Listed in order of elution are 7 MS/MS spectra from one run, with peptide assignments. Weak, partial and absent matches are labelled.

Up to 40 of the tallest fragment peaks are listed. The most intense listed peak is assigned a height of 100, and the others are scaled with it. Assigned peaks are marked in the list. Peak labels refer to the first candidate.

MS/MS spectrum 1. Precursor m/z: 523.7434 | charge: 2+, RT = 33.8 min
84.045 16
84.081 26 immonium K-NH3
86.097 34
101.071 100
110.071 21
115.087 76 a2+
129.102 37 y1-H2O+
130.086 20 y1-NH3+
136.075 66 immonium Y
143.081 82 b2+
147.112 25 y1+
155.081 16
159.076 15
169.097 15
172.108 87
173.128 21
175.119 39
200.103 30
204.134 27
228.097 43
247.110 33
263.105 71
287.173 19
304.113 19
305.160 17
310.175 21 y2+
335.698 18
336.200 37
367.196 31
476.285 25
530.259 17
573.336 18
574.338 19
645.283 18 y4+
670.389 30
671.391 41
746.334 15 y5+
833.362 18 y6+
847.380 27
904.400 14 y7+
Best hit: AAASTD[Carbamidomethyl]YYK [0.30]

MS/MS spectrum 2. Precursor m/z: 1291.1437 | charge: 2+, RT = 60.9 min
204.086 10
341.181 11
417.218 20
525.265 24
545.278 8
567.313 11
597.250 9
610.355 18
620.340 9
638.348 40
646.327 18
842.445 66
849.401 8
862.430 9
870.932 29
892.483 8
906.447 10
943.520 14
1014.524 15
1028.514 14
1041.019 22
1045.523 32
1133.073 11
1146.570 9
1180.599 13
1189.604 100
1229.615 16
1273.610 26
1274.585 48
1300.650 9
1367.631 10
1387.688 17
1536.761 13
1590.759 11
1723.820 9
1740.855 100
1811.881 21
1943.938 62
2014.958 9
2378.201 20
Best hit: not identified

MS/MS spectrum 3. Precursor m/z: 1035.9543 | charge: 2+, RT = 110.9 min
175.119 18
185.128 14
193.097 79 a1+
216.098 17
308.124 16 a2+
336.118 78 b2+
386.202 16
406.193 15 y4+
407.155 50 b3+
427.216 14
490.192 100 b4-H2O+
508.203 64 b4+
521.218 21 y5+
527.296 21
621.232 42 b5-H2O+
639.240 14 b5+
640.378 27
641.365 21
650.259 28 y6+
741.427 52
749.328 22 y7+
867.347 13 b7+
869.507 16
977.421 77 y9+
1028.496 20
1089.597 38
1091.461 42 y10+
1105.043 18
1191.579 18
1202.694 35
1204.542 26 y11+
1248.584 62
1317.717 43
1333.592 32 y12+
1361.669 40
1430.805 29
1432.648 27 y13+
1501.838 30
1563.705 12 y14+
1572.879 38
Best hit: [Carbamidomethyl]-YDATMVEINPMVEDSDGK [0.75]

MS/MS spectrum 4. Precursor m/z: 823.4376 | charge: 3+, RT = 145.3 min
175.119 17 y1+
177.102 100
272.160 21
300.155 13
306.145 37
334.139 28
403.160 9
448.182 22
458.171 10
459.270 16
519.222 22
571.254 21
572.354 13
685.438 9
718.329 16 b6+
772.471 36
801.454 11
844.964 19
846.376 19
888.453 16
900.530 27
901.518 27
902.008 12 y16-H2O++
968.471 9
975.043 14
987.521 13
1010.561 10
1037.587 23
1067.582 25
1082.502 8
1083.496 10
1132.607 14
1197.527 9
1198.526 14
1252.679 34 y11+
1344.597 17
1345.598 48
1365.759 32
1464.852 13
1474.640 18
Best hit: VEMRMAVIREHLGLSWAELAR via the M+1 peak [0.55]

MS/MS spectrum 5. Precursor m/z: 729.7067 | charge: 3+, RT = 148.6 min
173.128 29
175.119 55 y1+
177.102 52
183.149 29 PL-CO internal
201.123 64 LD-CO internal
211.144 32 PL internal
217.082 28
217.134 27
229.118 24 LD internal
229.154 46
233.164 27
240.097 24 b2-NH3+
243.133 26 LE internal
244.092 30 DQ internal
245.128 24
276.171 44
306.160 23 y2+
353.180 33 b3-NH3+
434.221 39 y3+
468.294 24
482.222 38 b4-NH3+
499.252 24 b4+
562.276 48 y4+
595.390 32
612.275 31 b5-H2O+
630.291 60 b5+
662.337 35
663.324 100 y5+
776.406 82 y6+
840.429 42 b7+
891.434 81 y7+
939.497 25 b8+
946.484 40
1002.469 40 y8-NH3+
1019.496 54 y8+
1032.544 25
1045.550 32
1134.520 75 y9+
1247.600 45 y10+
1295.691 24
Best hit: QQLEMPLVLDQDLTQQMR via the M+1 peak [0.99]

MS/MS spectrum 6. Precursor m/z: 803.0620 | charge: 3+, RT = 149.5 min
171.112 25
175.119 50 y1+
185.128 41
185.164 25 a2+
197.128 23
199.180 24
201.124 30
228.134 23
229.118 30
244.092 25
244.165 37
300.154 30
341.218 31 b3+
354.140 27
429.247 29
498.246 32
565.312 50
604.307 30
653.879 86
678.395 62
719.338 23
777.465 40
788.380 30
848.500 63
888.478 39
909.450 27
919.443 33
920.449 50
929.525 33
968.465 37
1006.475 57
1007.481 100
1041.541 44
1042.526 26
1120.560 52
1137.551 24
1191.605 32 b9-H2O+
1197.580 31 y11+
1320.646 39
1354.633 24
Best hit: VIQC[Carbamidomethyl]RWHTQDLSFLSSSADR via the M+1 peak [0.30]

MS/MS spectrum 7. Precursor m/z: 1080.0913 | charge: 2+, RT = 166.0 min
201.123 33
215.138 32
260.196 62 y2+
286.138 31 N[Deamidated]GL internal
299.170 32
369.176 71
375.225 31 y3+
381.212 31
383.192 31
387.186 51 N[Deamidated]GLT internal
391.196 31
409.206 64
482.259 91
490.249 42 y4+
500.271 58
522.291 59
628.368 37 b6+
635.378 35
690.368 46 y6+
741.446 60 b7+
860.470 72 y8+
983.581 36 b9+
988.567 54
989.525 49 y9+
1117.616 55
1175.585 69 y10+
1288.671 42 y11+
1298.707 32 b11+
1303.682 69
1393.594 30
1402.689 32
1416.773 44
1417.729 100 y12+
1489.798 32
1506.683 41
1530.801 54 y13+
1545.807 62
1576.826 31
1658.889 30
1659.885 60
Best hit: KN[Deamidated]GLTLIELWEGLTVDDIK via the M+1 peak [0.90]

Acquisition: The biological source of the sample is Mus musculus. Experimental condition: genotype: wild type. Protein digestion was performed with trypsin. The instrument was Q Exactive Plus, and the fragmentation method was HCD.